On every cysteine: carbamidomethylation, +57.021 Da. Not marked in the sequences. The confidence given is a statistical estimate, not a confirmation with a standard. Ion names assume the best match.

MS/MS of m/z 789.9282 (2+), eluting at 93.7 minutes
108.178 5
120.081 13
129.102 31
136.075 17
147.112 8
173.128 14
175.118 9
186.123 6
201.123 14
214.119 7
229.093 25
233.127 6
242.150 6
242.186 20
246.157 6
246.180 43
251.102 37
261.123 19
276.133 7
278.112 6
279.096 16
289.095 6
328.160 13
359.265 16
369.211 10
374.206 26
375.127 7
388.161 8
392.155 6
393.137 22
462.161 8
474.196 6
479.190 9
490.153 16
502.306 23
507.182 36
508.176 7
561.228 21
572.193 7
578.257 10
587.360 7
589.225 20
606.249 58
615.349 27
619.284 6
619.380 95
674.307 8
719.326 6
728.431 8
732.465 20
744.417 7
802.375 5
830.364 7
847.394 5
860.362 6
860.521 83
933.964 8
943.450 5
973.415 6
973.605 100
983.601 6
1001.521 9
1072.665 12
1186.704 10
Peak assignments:
136.075 → Imm-Y
186.123 → int NV-CO
214.119 → int NV
229.093 → int NN
233.127 → int PY-CO
242.150 → int IGA
242.186 → int LK
246.180 → y2
251.102 → a2
261.123 → int PY
278.112 → int YN
279.096 → b2
328.160 → int NNV
359.265 → y3
374.206 → int LPY
375.127 → b3-H2O
392.155 → int YNN
393.137 → b3
479.190 → a4
490.153 → b4-NH3
507.182 → b4
578.257 → a5
589.225 → b5-NH3
606.249 → b5
619.380 → y5
719.326 → b6
732.465 → y6
830.364 → b8-NH3
847.394 → b8
860.521 → y8
943.450 → b9-NH3
973.605 → y9
1072.665 → y10
1186.704 → y11
Possible peptides:
- DYNNVIGALPYLKV, 99%
Formula: C74H115N17O21 | Theoretical neutral mass: 1577.8453 Da | Intensity explained: 72% | Neutral mass: 1577.842 Da

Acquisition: The sample is from Marchantia polymorpha. Experimental condition: run type: fraction series; material: thallus with rhizoids; pooled conditions: Tak-1, Tak-2, Mpfer-1, Mpmri-1; extract: strong cation exchange fractionation; fraction: SCX fraction 5. For digestion, trypsin was used. The spectra come from Q Exactive Plus, and fragmentation was by HCD.